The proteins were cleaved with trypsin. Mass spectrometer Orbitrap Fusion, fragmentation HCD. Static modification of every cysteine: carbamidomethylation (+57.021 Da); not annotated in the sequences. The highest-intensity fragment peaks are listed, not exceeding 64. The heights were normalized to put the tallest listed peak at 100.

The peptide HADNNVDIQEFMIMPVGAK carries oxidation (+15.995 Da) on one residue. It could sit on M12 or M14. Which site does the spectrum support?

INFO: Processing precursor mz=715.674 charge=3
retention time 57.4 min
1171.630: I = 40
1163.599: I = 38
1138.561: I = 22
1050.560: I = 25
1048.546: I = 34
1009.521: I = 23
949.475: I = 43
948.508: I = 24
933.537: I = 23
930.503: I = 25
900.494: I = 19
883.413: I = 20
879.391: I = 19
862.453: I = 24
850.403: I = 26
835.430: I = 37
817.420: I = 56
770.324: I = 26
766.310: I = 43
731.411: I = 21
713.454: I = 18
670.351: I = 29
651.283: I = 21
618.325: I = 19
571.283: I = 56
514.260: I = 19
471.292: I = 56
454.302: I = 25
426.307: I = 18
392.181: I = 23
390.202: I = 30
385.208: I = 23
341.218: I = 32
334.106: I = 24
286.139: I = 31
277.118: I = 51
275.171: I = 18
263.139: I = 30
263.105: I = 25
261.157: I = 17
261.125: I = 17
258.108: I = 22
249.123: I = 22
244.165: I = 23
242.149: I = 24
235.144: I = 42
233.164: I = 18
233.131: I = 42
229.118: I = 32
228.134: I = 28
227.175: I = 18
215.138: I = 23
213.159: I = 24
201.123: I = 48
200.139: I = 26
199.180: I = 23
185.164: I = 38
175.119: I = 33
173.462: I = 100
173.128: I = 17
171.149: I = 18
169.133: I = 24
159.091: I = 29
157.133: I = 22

y6 at 618.325 and y7 at 731.411 can be matched with the modification on M14, but not with it on M12. The peptide is HADNNVDIQEFMIM[Oxidation]PVGAK, with the modification on M14.

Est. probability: 99%
Assigned peaks: 275.17 (y3 +GAK), 471.29 (y5 +PV), 618.33 (y6 +M[Oxidation]), 731.41 (y7 +I), 862.45 (y8 +M), 1009.52 (y9 +F), 1138.56 (y10 +E), 651.28 (b6), 766.31 (b7 +D), 879.39 (b8 +I), 200.14 (y2-H2O), 201.12 (y2-NH3)